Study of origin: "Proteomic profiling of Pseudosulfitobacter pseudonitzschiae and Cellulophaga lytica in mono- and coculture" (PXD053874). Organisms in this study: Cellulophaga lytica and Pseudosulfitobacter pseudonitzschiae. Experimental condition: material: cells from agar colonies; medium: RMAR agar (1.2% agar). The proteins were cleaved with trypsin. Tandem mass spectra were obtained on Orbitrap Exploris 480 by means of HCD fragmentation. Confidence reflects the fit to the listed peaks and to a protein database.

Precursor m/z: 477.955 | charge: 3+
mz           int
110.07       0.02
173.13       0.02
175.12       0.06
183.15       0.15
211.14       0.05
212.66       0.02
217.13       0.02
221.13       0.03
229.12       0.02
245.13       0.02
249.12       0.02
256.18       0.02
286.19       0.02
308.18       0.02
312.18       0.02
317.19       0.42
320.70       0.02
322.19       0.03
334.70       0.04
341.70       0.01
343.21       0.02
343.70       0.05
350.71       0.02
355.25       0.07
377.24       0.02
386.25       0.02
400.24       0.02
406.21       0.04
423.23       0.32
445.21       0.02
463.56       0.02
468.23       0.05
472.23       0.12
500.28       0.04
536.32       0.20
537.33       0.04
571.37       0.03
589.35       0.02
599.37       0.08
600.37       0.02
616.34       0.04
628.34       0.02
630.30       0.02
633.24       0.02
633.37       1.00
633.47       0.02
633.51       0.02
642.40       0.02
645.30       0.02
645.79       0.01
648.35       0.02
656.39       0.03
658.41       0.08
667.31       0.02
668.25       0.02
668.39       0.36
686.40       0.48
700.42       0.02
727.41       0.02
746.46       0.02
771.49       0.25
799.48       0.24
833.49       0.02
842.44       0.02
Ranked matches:
1. VRVPFSLPITFR: leaning, 70%
2. VRVPFSIPLTFR: doubtful, 30%
Observed mass: 1430.843 Da
Marked peaks, assuming the first: y1 = 175.12 | int. LP-CO = 183.15 | int. LP = 211.14 | int. PF-CO = 217.13 | int. TF-CO = 221.13 | int. PF = 245.13 | int. TF = 249.12 | b2 = 256.18 | y5-H2O 2+ = 308.18 | y5 2+ = 317.19 | y2 = 322.19 | b6-H2O 2+ = 334.70 | b6 2+ = 343.70 | b3 = 355.25 | b7 2+ = 400.24 | y3-NH3 = 406.21 | y3 = 423.23 | y4 = 536.32 | b5 = 599.37 | y5-NH3 = 616.34 | y5 = 633.37 | b6-H2O = 668.39 | b6 = 686.40 | y6 = 746.46 | a7 = 771.49 | b7 = 799.48 | y7 = 833.49